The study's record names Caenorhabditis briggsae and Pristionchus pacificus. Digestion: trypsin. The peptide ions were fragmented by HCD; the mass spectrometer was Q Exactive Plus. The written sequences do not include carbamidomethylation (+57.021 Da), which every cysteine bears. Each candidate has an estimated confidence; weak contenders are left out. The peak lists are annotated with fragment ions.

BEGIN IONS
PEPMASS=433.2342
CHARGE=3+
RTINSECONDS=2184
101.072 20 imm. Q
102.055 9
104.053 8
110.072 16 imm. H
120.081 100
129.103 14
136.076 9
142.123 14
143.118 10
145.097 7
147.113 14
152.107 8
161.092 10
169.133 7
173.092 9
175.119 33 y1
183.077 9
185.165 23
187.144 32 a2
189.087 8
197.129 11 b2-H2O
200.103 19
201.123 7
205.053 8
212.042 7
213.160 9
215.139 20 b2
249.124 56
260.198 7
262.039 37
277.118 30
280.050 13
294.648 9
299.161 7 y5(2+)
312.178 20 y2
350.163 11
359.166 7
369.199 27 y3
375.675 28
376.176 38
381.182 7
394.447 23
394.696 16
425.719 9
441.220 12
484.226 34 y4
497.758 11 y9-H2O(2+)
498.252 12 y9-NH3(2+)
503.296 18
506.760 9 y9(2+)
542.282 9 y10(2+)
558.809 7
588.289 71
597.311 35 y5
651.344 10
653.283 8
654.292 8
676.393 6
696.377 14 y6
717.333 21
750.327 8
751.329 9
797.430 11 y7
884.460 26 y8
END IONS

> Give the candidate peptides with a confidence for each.
LTAQSTVIDGHR, 0.99

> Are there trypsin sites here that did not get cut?
Count: 0.

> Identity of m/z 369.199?
m/z 369.199 represents y3, namely the last 3 residues (GHR), charge 1+.

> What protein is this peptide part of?
G protein-coupled receptor (WBGene00115306, A0A2A6BJ45, Pristionchus pacificus), residues 691 to 702.